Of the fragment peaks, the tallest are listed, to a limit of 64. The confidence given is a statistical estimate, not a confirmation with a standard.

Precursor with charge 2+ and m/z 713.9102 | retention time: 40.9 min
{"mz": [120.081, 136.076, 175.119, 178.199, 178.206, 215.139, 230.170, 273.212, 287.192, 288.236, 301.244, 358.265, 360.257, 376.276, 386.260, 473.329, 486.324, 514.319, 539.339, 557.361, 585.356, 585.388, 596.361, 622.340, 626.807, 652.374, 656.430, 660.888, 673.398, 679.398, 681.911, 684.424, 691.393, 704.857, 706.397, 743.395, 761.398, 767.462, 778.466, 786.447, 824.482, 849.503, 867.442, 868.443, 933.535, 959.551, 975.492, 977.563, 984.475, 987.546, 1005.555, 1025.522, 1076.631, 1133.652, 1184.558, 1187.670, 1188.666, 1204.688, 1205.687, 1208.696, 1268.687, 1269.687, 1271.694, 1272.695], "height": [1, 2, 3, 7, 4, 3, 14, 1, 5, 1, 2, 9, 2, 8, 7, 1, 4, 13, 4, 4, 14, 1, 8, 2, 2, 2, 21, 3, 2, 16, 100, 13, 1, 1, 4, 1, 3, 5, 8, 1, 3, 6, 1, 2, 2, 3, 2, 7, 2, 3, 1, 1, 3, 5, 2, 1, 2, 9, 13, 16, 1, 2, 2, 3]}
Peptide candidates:
1. (+229.16)-GVQAVM(+15.99)GYK(+229.16): confident
Mods: a TMT 6/10/11-plex tag on the N-terminus, oxidation on M6 and a TMT 6/10/11-plex tag on K9 | Molecular formula: C58[13C]8H109N13[15N]2O17S | Monoisotopic mass: 1425.8056 Da | Precursor error: +0.2 ppm | Intensity explained: 70% | Source protein: Large subunit GTPase 1 homolog (Lsg1, Q3UM18) | Precursor neutral mass: 1425.806 Da
Fragment ions:
- 681.91: precursor-CH4SO++
- 656.43: a5
- 679.40: y4-CH4SO
- 585.36: b4
- 230.17: tag ion
- 514.32: b3
- 684.42: b5
- 358.27: a2
- 376.28: y1
- 778.47: y5-CH4SO
- 596.36: y3
- 386.26: b2
- 977.56: y7-CH4SO
- 849.50: y6-CH4SO
- 767.46: b6-CH4SO
- 287.19: b1
- 486.32: a3
- 557.36: a4
- 539.34: y2
- 824.48: b7-CH4SO
- 987.55: b8-CH4SO
- 1076.63: y8-CH4SO
- 136.08: Y immonium
- 743.40: y4

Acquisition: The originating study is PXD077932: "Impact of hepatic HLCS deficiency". The specimen is from Mus musculus. Sample details: run type: fraction series; material: liver; genotype: Hlcs floxed; time: 24 h fasted; tmt mix: eGFP-injected control and iCre-injected Hlcs liver knockout; fraction: 6. Proteins were digested with trypsin. Instrument and fragmentation method: Orbitrap Fusion Lumos, HCD.